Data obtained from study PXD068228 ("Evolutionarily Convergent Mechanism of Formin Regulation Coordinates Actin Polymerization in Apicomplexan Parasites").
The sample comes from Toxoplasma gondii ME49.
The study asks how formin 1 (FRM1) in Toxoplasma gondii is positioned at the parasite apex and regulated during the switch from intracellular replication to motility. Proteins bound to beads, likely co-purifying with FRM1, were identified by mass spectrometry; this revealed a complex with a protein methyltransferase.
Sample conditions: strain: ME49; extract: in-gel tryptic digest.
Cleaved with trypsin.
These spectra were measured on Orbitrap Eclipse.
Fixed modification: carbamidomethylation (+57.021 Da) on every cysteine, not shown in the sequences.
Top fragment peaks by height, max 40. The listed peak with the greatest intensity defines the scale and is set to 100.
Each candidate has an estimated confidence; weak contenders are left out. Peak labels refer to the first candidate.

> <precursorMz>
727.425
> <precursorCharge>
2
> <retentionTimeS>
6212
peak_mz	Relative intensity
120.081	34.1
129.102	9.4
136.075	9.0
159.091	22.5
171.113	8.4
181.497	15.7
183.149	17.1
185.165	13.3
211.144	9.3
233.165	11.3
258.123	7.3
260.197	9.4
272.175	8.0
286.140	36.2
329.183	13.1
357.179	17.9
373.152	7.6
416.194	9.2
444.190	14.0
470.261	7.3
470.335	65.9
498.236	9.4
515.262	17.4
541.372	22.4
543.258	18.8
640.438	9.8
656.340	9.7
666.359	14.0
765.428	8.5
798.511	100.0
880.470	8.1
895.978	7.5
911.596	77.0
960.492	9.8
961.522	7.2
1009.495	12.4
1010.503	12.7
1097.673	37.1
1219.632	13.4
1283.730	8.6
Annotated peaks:
* 129.102 = y1-H2O
* 159.091 = immonium W
* 171.113 = b2
* 183.149 = int. PL-CO
* 211.144 = int. PL
* 258.123 = int. AW
* 260.197 = y2
* 286.140 = b3
* 329.183 = a4
* 357.179 = b4
* 373.152 = int. DAW
* 444.190 = int. ADAW
* 470.335 = y4
* 515.262 = a5
* 541.372 = y5
* 543.258 = b5
* 640.438 = y6
* 656.340 = b6
* 798.511 = y8
* 911.596 = y9
* 1097.673 = y10
* 1283.730 = y12
Putative peptide: VADAWIASVAPLLK
Confidence: 99%
Runners-up: none found
Mods: none | Formula: C69H112N16O18 | Theoretical neutral mass: 1452.8341 Da | Matched intensity: 72% | Bond coverage: 9 of 13 | Protein's organism: Toxoplasma gondii | Measured neutral mass: 1452.835 Da | Residues the ladder does not order: V1-A2, A7-S8, P11-L12, L13-K14